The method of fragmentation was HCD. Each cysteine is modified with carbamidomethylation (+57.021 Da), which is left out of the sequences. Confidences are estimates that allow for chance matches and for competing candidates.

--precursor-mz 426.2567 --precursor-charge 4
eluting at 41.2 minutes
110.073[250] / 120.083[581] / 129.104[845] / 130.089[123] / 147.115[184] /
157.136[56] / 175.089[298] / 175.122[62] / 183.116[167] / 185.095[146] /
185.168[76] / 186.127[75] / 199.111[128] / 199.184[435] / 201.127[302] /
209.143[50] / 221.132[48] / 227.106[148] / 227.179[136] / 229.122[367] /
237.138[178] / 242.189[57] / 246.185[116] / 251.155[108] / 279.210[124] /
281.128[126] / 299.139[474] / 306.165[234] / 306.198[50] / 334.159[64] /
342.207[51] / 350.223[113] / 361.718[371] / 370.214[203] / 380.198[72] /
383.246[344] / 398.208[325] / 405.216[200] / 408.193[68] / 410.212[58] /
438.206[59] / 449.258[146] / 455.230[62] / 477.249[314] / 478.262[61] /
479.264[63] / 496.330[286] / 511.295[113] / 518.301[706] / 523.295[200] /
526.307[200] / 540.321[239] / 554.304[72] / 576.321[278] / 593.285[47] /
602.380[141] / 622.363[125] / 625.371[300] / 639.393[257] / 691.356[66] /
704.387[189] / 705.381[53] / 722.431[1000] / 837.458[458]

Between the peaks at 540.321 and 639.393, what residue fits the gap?
A residue mass of 99.068, that of valine (V), matches the observed gap of 99.072.

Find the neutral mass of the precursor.
The calculation (m/z − 1.00728) × 4 returns 1700.998 Da.

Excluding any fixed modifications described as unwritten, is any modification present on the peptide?
No, there is none to report.

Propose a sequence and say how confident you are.
LKPSNVLLDPELHVK
Match probability: 0.99

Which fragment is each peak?
imm(H)	110.073
y1-H2O	129.104
y1-NH3	130.089
y1	147.115
b2	242.189
y2	246.185
internal PSN-H2O	281.128
internal PSN	299.139
internal LLD	342.207
internal LHV	350.223
y6^2	361.718
internal ELH	380.198
y3	383.246
internal PSNV	398.208
internal PELH	477.249
y4	496.330
internal PSNVL	511.295
b5-NH3	523.295
b5	540.321
internal PELHV	576.321
b6-NH3	622.363
y5	625.371
b6	639.393
y6	722.431
y7	837.458